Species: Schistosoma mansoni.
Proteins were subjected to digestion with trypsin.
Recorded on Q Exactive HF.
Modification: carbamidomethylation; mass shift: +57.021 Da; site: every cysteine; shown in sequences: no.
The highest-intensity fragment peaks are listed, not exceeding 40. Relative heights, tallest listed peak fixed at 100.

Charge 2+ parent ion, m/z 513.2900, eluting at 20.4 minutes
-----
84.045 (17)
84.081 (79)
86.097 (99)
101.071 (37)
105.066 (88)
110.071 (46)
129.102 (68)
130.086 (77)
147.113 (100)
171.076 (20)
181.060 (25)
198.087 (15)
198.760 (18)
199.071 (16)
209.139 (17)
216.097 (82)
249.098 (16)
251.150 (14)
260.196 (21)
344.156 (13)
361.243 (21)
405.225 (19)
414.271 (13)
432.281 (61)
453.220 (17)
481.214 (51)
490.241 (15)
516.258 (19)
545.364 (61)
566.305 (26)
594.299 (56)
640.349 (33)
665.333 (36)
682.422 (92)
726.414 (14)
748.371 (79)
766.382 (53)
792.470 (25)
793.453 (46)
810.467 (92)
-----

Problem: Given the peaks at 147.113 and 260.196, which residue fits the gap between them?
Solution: A gap of 113.083 fits leucine or isoleucine (L/I), residue mass 113.084.

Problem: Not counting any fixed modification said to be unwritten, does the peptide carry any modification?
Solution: None to report.

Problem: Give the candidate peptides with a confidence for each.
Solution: SQQHIATIK
Confidence: 0.99

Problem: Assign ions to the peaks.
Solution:
- y1, 147.113
- y2, 260.196
- y3, 361.243
- y4, 432.281
- y5, 545.364
- y6, 682.422
- b2, 216.097
- b3, 344.156
- b4, 481.214
- b5, 594.299
- b6, 665.333
- b7, 766.382
- y1-H2O, 129.102
- y1-NH3, 130.086
- y4-H2O, 414.271
- y7-H2O, 792.470
- y7-NH3, 793.453
- b2-H2O, 198.087
- b2-NH3, 199.071
- b7-H2O, 748.371
- a4, 453.220
- a5, 566.305
- internal HI, 251.150
- imm(Q-NH3), 84.045
- imm(K-NH3), 84.081
- imm(L/I), 86.097
- imm(Q), 101.071
- imm(H), 110.071

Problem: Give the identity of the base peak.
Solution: m/z 147.113 is identified as y1, representing the last residue (K), charge 1+.